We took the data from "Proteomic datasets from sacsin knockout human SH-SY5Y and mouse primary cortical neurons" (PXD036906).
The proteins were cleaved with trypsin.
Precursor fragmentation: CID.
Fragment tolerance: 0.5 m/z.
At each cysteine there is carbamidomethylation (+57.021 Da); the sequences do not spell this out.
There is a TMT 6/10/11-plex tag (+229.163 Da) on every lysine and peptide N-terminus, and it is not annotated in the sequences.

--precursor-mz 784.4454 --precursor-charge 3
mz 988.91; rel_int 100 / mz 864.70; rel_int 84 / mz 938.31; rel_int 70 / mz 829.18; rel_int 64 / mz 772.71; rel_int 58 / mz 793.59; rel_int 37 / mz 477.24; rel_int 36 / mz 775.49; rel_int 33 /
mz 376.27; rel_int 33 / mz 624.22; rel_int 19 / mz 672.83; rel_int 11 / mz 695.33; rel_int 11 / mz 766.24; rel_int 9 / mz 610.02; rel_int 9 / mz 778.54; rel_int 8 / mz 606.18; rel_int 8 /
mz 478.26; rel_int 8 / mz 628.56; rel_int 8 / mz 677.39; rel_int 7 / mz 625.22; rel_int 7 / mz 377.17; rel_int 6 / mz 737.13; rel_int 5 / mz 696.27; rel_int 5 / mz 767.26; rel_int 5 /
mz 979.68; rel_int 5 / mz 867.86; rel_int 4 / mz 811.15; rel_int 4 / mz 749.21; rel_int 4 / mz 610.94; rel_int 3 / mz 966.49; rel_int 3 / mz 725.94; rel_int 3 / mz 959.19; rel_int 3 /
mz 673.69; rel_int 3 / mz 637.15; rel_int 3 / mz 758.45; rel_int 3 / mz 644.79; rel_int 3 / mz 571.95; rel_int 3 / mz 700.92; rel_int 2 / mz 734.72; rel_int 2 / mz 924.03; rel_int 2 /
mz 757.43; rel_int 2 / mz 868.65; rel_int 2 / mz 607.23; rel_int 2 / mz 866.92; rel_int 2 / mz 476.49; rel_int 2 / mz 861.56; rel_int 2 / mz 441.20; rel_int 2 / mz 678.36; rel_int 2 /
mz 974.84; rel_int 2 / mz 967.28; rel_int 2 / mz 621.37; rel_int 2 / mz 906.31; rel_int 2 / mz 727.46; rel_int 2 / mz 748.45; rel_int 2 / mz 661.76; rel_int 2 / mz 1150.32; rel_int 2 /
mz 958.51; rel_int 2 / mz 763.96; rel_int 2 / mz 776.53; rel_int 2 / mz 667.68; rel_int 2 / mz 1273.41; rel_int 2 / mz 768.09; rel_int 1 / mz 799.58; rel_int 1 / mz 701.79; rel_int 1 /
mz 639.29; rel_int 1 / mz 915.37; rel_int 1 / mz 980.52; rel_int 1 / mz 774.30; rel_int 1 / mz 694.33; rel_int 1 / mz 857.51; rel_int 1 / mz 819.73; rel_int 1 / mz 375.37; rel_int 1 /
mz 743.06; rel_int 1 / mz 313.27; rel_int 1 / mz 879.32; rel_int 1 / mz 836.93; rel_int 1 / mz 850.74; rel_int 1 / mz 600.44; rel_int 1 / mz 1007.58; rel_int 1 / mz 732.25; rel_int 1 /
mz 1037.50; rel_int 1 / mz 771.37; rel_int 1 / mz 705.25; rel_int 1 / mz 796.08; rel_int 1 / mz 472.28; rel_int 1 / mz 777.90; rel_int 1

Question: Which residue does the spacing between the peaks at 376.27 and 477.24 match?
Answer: Peak-to-peak difference 100.97; matches threonine (T), residue mass 101.05.

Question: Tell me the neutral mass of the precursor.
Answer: Multiplying (m/z − 1.00728) by 3 gives a neutral mass of 2350.314 Da.

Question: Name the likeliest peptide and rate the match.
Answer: {"ELQGSLDSTLAQLAAFTK": 0.99}

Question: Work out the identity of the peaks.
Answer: 376.27 (y1), 377.17 (y1 13C), 477.24 (y2), 478.26 (y2 13C), 606.18 (y3-H2O), 624.22 (y3), 625.22 (y3 13C), 672.83 (b11^2), 677.39 (y4-H2O), 695.33 (y4), 696.27 (y4 13C), 766.24 (y5), 767.26 (y5 13C), 778.54 (prec-H2O^3), 793.59 (b13^2), 829.18 (b14^2), 864.70 (b15^2), 938.31 (b16^2), 988.91 (b17^2)

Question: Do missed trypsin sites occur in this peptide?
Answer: It has none.

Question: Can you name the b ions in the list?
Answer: b11, b13, b14, b15, b16 and b17.

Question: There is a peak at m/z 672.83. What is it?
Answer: mz=672.83; ion=b11^2; description=the first 11 residues (ELQGSLDSTLA), charge 2+

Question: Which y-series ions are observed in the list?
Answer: y1, y2, y3, y4 and y5.